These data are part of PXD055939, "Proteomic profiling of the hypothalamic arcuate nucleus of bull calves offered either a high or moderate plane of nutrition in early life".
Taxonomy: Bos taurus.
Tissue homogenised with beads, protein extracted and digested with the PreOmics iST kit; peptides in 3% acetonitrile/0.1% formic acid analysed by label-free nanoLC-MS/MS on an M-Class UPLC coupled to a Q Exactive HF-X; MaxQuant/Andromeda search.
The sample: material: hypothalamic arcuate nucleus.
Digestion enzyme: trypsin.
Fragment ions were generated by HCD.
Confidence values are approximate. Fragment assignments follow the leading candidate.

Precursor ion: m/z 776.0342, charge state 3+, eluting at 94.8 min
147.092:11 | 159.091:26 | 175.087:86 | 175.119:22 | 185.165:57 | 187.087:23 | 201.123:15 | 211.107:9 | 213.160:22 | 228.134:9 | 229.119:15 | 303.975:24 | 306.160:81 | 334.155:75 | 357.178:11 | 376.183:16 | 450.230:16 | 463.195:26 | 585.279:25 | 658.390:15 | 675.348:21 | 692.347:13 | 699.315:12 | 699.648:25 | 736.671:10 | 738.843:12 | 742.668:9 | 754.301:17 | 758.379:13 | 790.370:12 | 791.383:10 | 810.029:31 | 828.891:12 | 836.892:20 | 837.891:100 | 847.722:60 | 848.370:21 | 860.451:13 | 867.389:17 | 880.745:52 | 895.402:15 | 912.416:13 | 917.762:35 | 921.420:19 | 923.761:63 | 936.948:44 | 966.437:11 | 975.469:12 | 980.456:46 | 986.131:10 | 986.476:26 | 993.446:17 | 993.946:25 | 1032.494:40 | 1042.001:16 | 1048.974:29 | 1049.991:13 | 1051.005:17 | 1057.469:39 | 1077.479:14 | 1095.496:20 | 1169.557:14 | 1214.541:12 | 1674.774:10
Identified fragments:
159.091 → immonium W
185.165 → a(2)
213.160 → b(2)
376.183 → y(3)
675.348 → y(5)
790.370 → y(6)
921.420 → y(7)
993.446 → y(15)^2
993.946 → y(15)^2+i
1057.469 → y(16)^2
Match: LVQYLREC[Carbamidomethyl]EDVMDWINDK
Assignment confidence: fairly high
Mods: carbamidomethylation on C8
Formula: C101H156N26O33S2
Monoisotopic mass: 2325.0770 Da
Precursor error: +1.6 ppm
Share of listed intensity explained: 16%
Backbone bonds with an ion: 6 of 17
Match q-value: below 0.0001
Observed mass: 2325.081 Da
Stretches of unproven order: L1-V2, Y4-V11, W14-I15, N16-K18
Likely co-fragmented peptide: FWEVISDEHGIDPTGSYHGDSDLQLER [z=4] - y(1) 175.119, b(2) 334.155, b(3) 463.195, y(5) 658.390, y(7) 860.451, y(9) 1032.494, y(10) 1169.557, y(15) 1674.774